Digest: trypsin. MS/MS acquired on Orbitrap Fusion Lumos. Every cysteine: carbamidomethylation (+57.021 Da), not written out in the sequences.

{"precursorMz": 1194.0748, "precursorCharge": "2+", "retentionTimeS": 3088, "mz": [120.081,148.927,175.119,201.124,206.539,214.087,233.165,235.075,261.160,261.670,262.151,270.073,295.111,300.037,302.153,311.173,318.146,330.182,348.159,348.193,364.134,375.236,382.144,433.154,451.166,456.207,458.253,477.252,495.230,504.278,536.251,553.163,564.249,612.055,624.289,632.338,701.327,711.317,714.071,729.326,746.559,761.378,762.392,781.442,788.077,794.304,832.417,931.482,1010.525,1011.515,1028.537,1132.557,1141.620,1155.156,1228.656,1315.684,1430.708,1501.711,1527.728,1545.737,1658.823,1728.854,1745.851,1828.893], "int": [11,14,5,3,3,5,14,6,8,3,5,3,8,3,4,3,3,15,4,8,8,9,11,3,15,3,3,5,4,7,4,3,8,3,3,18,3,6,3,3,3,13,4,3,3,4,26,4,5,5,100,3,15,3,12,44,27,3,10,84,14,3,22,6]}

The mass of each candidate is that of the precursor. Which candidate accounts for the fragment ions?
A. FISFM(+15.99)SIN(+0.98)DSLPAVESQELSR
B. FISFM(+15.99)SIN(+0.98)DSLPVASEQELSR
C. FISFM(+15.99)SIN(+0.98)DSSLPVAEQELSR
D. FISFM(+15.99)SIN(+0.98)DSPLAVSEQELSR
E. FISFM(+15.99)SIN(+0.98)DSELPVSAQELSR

C, peptide FISFM(+15.99)SIN(+0.98)DSSLPVAEQELSR. b and y ions matched to peaks: 14 for A, 15 for B, 19 for C, 15 for D and 14 for E.

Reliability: 0.99
Matched peaks: 1028.537 (y9) | 1545.737 (y14) | 1315.684 (y12) | 1430.708 (y13) | 832.417 (y7) | 1745.851 (y16) | 632.338 (y5) | 1141.620 (y10) | 330.182 (b3-H2O) | 1658.823 (y15) | 233.165 (a2) | 761.378 (y6) | 1228.656 (y11) | 120.081 (imm(F)) | 382.144 (internal SFM(+15.99)) | 1527.728 (y14-H2O) | 375.236 (y3) | 261.160 (b2) | 295.111 (internal FM(+15.99)) | 348.193 (b3) | 364.134 (internal SFM(+15.99)-H2O) | 504.278 (y4) | 711.317 (b6-H2O) | 235.075 (internal M(+15.99)S) | 1828.893 (y17-CH4SO) | 262.151 (y2) | 1011.515 (y9-NH3) | 175.119 (y1) | 1010.525 (y9-H2O) | 477.252 (b4-H2O) | 495.230 (internal ISFM(+15.99)) | 931.482 (y8) | 348.159 (internal M(+15.99)SI) | 729.326 (b6) | 624.289 (b5-H2O) | 201.124 (internal IS)